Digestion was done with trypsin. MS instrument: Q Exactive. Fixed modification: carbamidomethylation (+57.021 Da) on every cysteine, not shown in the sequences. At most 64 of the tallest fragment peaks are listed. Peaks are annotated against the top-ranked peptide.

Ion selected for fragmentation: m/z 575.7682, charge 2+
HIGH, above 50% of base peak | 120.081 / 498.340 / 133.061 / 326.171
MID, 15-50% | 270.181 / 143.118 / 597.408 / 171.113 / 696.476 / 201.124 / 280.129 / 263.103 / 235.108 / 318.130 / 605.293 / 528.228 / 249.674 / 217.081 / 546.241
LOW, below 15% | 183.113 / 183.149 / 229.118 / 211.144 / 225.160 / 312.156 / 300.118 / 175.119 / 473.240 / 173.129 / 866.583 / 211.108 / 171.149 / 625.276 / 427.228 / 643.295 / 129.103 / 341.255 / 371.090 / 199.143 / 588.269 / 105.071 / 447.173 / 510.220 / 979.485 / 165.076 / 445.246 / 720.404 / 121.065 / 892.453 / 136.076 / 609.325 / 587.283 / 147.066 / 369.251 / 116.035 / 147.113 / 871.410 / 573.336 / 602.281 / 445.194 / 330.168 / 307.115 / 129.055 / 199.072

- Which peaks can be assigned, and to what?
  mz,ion
116.035,y1-NH3
120.081,imm. F
133.061,y1
201.124,a2
211.108,b2-H2O
229.118,b2
263.103,y2-NH3
280.129,y2
300.118,int TDT-H2O
312.156,b3-H2O
318.130,int TDT
326.171,int PLD
330.168,b3
445.194,b4
473.240,int PLDF
528.228,b5-H2O
546.241,b5
587.283,y5-H2O
588.269,y5-NH3
605.293,y5
643.295,b6
871.410,b8

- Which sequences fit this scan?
  1. EVTDTPLDFN (near certain, 99%)

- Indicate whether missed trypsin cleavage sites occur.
  There are none.

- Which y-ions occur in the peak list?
  y1, y2 and y5.

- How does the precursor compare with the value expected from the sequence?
  m/z calculated: 575.7668. Resulting error: +2.5 ppm.

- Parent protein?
  Nucleotide-binding protein BTH_I0730 (BTH_I0730, Q2T0L3, Burkholderia thailandensis), residues 148 to 157.